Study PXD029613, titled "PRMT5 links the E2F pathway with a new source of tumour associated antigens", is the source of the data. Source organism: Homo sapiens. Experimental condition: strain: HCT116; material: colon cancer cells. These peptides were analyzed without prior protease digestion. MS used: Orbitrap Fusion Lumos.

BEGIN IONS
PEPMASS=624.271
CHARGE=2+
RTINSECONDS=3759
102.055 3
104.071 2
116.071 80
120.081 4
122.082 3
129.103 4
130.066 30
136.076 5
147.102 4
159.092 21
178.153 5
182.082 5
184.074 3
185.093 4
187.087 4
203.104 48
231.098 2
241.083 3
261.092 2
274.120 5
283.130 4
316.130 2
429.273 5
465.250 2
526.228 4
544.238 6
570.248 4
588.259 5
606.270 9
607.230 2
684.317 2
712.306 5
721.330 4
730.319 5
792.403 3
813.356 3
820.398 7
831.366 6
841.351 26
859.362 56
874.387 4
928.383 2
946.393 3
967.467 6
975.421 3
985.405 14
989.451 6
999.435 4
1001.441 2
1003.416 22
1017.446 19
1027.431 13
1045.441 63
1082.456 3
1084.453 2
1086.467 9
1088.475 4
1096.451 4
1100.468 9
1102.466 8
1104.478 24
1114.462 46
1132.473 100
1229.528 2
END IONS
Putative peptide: EEERWEWSP
Est. probability: 99%
Calculated mass: 1246.5255 Da
Intensity explained: 71%
Bonds covered: 6 of 8
Order taken from the database: E3-R4
Ions assigned:
a1: 102.055
y1: 116.071
immonium W: 159.092
y2-H2O: 185.093
y2: 203.104
a2: 231.098
b2-H2O: 241.083
int(WS): 274.120
int(WE): 316.130
b4-H2O: 526.228
b4: 544.238
b5-H2O: 712.306
b5: 730.319
a6: 831.366
b6-H2O: 841.351
b6: 859.362
y7: 989.451
a7: 1017.446
b7-H2O: 1027.431
b7: 1045.441
a8: 1104.478
b8-H2O: 1114.462
b8: 1132.473